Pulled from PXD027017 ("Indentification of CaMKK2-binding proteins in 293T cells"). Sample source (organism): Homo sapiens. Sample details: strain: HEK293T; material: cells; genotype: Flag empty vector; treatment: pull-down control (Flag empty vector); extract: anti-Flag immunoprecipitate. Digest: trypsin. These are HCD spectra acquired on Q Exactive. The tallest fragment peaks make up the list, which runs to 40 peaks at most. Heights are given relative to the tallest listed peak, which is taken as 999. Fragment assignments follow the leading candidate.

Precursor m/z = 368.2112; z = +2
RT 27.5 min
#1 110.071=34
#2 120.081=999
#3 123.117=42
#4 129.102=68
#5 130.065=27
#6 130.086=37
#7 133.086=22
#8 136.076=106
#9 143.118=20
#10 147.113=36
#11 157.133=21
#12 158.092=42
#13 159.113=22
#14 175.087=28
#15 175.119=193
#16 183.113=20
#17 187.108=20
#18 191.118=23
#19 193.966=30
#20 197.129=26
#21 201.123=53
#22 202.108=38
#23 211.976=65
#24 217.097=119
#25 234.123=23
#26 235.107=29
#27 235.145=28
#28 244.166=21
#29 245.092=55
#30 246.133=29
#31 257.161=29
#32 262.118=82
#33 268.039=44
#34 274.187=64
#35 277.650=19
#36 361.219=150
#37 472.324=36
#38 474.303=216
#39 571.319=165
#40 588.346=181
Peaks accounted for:
  175.119 y1 +R
  274.187 y2 +V
  361.219 y3 +S
  474.303 y4 +I
  588.346 y6 +GG
  262.118 b3 +FGG
  158.092 y1-17
  257.161 y2-17
  571.319 y6-17
  234.123 a3
  159.113 internal SV-28
  183.113 internal IS-18
  187.108 internal SV
  201.123 internal IS
  120.081 immonium F
Putative peptide: FGGISVR
Probability: 0.98
Other contenders: n/a
PTMs: none | Formula: C33H54N10O9 | Cleavages seen: 5 of 6 | From protein: Nucleoside diphosphate-linked moiety X motif 6 (NUDT6, P53370) | Residues: 53-59 | Species: Homo sapiens | Stretches of unproven order: none